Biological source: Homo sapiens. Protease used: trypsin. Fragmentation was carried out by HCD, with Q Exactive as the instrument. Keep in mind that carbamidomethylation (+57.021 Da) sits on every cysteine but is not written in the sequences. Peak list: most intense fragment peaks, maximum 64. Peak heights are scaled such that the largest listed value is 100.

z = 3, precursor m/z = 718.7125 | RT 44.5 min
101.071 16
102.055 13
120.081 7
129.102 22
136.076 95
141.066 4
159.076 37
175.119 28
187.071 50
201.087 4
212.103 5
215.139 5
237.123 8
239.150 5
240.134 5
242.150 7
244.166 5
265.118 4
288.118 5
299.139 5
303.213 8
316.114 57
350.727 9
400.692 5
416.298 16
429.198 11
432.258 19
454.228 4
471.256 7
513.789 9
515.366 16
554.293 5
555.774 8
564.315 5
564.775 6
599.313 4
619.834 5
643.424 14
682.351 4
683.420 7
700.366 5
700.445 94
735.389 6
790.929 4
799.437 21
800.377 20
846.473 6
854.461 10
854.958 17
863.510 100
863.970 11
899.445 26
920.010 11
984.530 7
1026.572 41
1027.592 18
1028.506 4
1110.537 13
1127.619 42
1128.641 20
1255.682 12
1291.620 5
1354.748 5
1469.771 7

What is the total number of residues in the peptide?
Number of residues: 18.

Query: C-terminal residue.
It is arginine (R).

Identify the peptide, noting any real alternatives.
DAEIQKDVQTYYGQVLKR (secure, 99%)

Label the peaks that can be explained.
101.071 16 imm(Q)
102.055 13 imm(E)
120.081 7 none
129.102 22 none
136.076 95 imm(Y)
141.066 4 none
159.076 37 a2
175.119 28 y1
187.071 50 b2
201.087 4 int AE
212.103 5 none
215.139 5 none
237.123 8 int TY-CO
239.150 5 none
240.134 5 none
242.150 7 int IQ
244.166 5 none
265.118 4 int TY
288.118 5 a3
299.139 5 none
303.213 8 y2
316.114 57 b3
350.727 9 y6++
400.692 5 b7++
416.298 16 y3
429.198 11 b4
432.258 19 y7++
454.228 4 none
471.256 7 int QKDV
513.789 9 y8++
515.366 16 y4
554.293 5 none
555.774 8 b10-H2O++
564.315 5 y9++
564.775 6 b10++
599.313 4 none
619.834 5 y10-NH3++
643.424 14 y5
682.351 4 none
683.420 7 y6-NH3
700.366 5 none
700.445 94 y6
735.389 6 y12++
790.929 4 y13-NH3++
799.437 21 y13++
800.377 20 b7
846.473 6 none
854.461 10 y14-H2O++
854.958 17 y14-NH3++
863.510 100 y7
863.970 11 none
899.445 26 b8
920.010 11 y15++
984.530 7 y16++
1026.572 41 y8
1027.592 18 none
1028.506 4 none
1110.537 13 b10-H2O
1127.619 42 y9
1128.641 20 none
1255.682 12 y10
1291.620 5 b11
1354.748 5 y11
1469.771 7 y12